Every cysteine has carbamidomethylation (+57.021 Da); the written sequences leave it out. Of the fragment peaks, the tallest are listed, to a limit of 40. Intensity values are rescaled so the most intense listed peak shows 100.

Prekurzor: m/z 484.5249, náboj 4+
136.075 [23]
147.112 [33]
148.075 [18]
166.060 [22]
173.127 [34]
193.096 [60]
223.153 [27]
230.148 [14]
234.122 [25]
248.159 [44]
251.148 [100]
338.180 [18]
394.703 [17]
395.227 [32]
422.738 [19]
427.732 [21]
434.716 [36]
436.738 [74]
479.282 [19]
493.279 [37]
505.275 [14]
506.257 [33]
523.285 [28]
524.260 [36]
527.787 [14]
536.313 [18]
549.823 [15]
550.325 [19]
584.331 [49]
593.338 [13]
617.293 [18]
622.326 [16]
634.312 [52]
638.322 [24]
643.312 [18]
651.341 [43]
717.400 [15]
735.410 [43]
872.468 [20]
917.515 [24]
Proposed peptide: LHSLVGQHILSVQQFTK
How sure: confident, 99%
PTMs: none; Formula: C88H143N25O24; Theoretical neutral mass: 1934.0738 Da; Error: -1.7 ppm; Share of listed intensity explained: 63%; Cleavages seen: 12 of 16; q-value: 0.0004; From protein: Multifunctional protein CAD (CAD, P27708); Position in protein: 1918-1934; Specificity: one end was not made by the enzyme; Order taken from the database: L1-H2, L4-Q7
Matched peaks: 147.112 -> y(1) +K | 248.159 -> y(2) +T | 395.227 -> y(3) +F | 523.285 -> y(4) +Q | 651.341 -> y(5) +Q | 251.148 -> b(2) +LH | 338.180 -> b(3) +S | 735.410 -> b(7) | 872.468 -> b(8) +H | 436.738 -> b(8)^2+ | 493.279 -> b(9)^2+ +I | 549.823 -> b(10)^2+ +L | 593.338 -> b(11)^2+ +S | 230.148 -> y(2)-18 | 505.275 -> y(4)-18 | 506.257 -> y(4)-17 | 634.312 -> y(5)-17 | 717.400 -> b(7)-18 | 427.732 -> b(8)-18^2+ | 584.331 -> b(11)-18^2+ | 223.153 -> a(2) | 550.325 -> b(10)^2+ isotope

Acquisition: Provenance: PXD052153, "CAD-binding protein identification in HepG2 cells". Organism of origin: Homo sapiens. Sample details: strain: HepG2; material: cell lysate; genotype: stable expression of FLAG-tagged CAD; treatment: pull-down with bait FLAG-CAD; extract: anti-FLAG M2 affinity purification, on-bead tryptic digest. The proteins had been digested by trypsin. The fragmentation method was HCD, and the measurements were made on Q Exactive.